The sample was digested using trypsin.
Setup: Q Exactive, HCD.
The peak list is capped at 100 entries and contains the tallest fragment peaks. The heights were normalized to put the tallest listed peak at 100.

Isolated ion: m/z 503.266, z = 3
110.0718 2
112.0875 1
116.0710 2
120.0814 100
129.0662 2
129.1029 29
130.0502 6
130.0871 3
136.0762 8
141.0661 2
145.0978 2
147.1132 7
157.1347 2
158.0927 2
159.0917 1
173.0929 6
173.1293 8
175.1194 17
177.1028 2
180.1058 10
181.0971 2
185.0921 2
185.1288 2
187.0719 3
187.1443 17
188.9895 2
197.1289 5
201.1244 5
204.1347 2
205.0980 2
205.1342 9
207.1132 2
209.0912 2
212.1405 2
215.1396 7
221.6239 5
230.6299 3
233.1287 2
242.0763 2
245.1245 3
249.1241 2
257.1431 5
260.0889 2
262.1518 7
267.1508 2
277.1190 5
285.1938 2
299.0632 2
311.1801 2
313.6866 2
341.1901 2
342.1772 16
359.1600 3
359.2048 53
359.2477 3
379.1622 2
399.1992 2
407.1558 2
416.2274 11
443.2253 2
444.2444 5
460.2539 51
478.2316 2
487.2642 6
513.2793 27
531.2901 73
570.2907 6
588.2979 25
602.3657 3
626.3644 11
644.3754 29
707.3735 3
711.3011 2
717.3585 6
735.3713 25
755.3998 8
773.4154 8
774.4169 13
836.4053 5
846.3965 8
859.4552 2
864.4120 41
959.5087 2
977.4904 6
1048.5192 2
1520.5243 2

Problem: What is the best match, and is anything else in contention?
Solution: KTVDSGFELATPSR
P(correct): 0.99

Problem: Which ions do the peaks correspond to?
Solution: y1 (175.1194); y2 (262.1518); y3 (359.2048); y3++ (180.1058); y4 (460.2539); y4++ (230.6299); y5 (531.2901); y6 (644.3754); y7 (773.4154); b4 (444.2444); b6 (588.2979); b7 (735.3713); b8 (864.4120); b9 (977.4904); y1-NH3 (158.0927); y2-NH3 (245.1245); y3-H2O (341.1901); y3-NH3 (342.1772); y4-NH3 (443.2253); y4-H2O++ (221.6239); y5-H2O (513.2793); y5-H2O++ (257.1431); y6-H2O (626.3644); y6-H2O++ (313.6866); y7-H2O (755.3998); b2-H2O (212.1405); b6-H2O (570.2907); b7-H2O (717.3585); b8-H2O (846.3965); a7 (707.3735); internal AT-CO (145.0978); internal LA-CO (157.1347); internal AT (173.0929); internal TV-CO (173.1293); internal GF-CO (177.1028); internal PS (185.0921); internal LA (185.1288); internal TV (201.1244); internal GF (205.0980); internal DSG-H2O (242.0763); internal FE-CO (249.1241); internal DSG (260.0889); internal FE (277.1190); internal VDSG (359.1600); internal DSGF (407.1558); imm(R-NH3) (112.0875); imm(F) (120.0814)

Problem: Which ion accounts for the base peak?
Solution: m/z 120.0814 is labelled imm(F), which refers to the immonium ion of phenylalanine.

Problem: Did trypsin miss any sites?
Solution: n = 1; after K1.

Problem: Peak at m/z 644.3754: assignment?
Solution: Peak at m/z 644.3754, assigned y6: the last 6 residues (LATPSR), charge 1+.

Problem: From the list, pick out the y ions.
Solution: y1, y2, y3, y4, y5, y6 and y7.